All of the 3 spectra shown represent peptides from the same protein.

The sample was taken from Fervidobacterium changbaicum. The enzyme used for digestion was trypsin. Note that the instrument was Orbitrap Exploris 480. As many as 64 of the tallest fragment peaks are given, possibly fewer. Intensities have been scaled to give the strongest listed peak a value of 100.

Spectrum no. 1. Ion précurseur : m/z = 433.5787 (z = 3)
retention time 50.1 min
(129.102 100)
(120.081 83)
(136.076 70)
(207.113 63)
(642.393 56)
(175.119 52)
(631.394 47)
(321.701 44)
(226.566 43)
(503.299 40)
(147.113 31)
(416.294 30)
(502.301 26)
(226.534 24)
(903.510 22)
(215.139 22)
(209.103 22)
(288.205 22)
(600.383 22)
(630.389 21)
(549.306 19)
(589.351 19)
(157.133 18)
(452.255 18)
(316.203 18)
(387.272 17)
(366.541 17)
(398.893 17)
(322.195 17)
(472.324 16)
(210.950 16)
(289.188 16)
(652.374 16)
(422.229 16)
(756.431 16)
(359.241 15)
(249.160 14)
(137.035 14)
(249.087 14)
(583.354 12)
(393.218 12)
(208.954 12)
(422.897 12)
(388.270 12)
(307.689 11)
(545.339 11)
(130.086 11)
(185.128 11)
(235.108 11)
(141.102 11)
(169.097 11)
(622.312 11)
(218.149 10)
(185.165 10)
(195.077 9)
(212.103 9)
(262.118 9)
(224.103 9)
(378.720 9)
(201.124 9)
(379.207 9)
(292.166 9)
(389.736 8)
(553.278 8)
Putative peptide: NPAIFNPEKLR
Certainty: 99%
Fragment matches:
120.081 → F immonium
642.393 → y5
175.119 → y1
321.701 → y5++
416.294 → y3
903.510 → y7
288.205 → y2
452.255 → y7++
756.431 → y6
545.339 → y4
195.077 → b2-NH3
212.103 → b2
378.720 → y6++

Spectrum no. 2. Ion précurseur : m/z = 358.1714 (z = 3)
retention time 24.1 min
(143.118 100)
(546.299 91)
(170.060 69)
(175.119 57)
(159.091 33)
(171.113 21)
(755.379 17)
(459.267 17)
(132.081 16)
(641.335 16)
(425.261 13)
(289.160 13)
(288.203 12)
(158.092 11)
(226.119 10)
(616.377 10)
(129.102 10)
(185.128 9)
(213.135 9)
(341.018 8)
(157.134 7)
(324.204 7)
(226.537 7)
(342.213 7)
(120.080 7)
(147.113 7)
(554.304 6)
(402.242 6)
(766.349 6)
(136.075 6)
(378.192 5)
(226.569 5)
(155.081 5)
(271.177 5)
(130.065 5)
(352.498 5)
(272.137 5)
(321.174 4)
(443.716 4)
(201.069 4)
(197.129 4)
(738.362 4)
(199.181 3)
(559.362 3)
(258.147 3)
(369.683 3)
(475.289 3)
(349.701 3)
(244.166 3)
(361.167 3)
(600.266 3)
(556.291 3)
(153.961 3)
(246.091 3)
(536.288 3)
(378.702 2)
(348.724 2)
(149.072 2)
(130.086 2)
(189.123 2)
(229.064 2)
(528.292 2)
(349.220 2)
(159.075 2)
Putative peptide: WMNSEHIR
Certainty: 99%
Fragment matches:
175.119 → y1
159.091 → W immonium
755.379 → y6
641.335 → y5
425.261 → y3
288.203 → y2
158.092 → y1-NH3
213.135 → y3++
554.304 → y4
378.192 → y6++
271.177 → y2-NH3
352.498 → precursor-NH3+++
321.174 → y5++
443.716 → y7++
738.362 → y6-NH3
369.683 → y6-NH3++
536.288 → y4-H2O

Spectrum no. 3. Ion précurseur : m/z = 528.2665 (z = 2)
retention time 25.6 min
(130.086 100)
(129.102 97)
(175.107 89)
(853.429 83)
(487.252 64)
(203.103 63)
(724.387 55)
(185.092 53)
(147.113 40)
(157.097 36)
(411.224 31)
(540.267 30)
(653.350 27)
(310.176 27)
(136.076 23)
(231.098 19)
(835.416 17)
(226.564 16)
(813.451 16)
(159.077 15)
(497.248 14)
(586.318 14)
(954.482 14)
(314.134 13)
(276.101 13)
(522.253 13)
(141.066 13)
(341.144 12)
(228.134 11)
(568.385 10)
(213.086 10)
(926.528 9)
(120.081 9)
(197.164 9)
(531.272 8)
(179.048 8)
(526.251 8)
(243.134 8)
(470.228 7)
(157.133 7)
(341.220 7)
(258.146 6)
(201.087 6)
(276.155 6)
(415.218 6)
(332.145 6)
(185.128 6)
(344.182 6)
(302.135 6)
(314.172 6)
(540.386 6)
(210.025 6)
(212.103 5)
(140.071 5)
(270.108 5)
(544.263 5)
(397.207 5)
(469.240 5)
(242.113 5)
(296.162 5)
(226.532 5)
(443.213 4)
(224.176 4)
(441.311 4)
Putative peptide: TTEAIETYK
Certainty: 99%
Fragment matches:
130.086 → y1-NH3
129.102 → y1-H2O
175.107 → a2
853.429 → y7
203.103 → b2
724.387 → y6
185.092 → b2-H2O
147.113 → y1
411.224 → y3
540.267 → y4
653.350 → y5
310.176 → y2
136.076 → Y immonium
231.098 → int. TE
835.416 → y7-H2O
954.482 → y8
314.134 → b3-H2O
522.253 → y4-H2O
213.086 → int. TE-H2O
243.134 → int. IE
157.133 → int. AI-CO
201.087 → int. EA
415.218 → int. TEAI
332.145 → b3
185.128 → int. AI
344.182 → int. IET
302.135 → int. TEA
314.172 → int. EAI
296.162 → int. EAI-H2O
443.213 → int. EAIE

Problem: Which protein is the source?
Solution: Glutamate--tRNA ligase (gltX, A0ABX5QQB2).

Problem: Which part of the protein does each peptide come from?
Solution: NPAIFNPEKLR (313-323), WMNSEHIR (324-331), TTEAIETYK (390-398).

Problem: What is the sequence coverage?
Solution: Residue count: 28 covered of 472 total (6%).